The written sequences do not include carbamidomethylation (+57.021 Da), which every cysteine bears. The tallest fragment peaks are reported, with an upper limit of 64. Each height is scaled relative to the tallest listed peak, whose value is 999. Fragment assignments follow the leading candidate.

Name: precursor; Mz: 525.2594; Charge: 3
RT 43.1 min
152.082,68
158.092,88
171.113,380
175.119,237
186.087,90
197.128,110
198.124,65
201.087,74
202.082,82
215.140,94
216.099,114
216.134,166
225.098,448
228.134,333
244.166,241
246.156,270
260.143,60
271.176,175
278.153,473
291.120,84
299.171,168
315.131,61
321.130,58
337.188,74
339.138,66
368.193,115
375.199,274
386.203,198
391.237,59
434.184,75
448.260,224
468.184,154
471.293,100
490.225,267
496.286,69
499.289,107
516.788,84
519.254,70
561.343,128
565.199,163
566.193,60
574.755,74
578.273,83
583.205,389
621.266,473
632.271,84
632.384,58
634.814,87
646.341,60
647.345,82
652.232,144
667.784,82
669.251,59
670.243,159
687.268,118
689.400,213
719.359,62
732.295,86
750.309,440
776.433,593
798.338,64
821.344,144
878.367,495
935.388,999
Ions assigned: 776.433 y8; 278.153 y2; 225.098 b2; 583.205 b5; 448.260 y4; 689.400 y7; 565.199 b5-H2O; 670.243 b6; 468.184 b4; 652.232 b6-H2O; 561.343 y5; 216.099 int(SGA); 434.184 b8-H2O++; 519.254 prec-H2O+++; 496.286 y10++; 339.138 b3; 798.338 b7; 260.143 y2-H2O; 391.237 y3; 632.384 y6; 321.130 b3-H2O
Peptide matches:
  HSNEDSKSGALGIMK - 0.99
Modified residues: none
Elemental formula: C64H108N20O24S
Monoisotopic mass: 1572.7566 Da
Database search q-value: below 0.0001
Protein's organism: Ruegeria pomeroyi
Stretches of unproven order: H1-S2, M14-K15
Another precursor seems to contribute: LGGAEMDEAR, charge 2, m/z 524.74; its peaks: 171.113 b2; 175.119 y1; 228.134 b3; 246.156 y2; 299.171 b4; 375.199 y3; 490.225 y4; 621.266 y5; 750.309 y6; 821.344 y7; 878.367 y8; 935.388 y9

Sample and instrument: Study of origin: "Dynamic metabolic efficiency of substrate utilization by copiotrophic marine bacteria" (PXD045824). The study covers Alteromonas macleodii and Ruegeria pomeroyi DSS-3. The sample: strain: DSS-3; material: cells; medium: glucose + acetate. The proteins had been digested by trypsin. The mass spectrometer used for acquisition was Orbitrap Fusion.